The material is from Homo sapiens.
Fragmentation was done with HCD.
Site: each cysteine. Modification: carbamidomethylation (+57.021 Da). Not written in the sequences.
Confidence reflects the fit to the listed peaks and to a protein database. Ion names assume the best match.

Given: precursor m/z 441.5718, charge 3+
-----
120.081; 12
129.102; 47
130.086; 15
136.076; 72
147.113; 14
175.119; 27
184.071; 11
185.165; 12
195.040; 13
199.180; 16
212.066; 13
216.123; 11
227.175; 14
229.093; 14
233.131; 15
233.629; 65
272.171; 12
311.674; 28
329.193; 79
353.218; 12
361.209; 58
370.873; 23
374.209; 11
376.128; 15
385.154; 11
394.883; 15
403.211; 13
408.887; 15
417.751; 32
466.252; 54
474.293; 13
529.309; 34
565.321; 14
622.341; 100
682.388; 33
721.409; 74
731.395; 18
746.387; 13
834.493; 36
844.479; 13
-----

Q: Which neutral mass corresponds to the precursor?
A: 1321.694 Da, the result of (m/z minus 1.00728) times 3.

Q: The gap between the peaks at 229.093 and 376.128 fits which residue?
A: The gap comes to 147.035. The residue that fits is methionine (M) with oxidation, residue mass 147.035.

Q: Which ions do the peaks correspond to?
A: 175.119: y1 +R; 272.171: y2 +P; 329.193: y3 +G; 466.252: y4 +H; 233.629: y4(2+); 565.321: y5 +V; 622.341: y6 +G; 311.674: y6(2+); 721.409: y7 +V; 361.209: y7(2+); 834.493: y8 +L; 417.751: y8(2+); 474.293: y9(2+) +L; 229.093: b2 +NN; 376.128: b3 +M[Oxidation]; 212.066: b2-NH3; 199.180: int. LL-CO; 227.175: int. LL; 374.209: int. M[Oxidation]LL

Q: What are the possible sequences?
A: NNM[Oxidation]LLVGVHGPR
ID confidence: 99%

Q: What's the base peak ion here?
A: m/z 622.341 = y6; the last 6 residues (GVHGPR), charge 1+.

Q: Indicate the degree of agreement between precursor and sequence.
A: From the calculated m/z, 441.5714, an error of +0.8 ppm follows.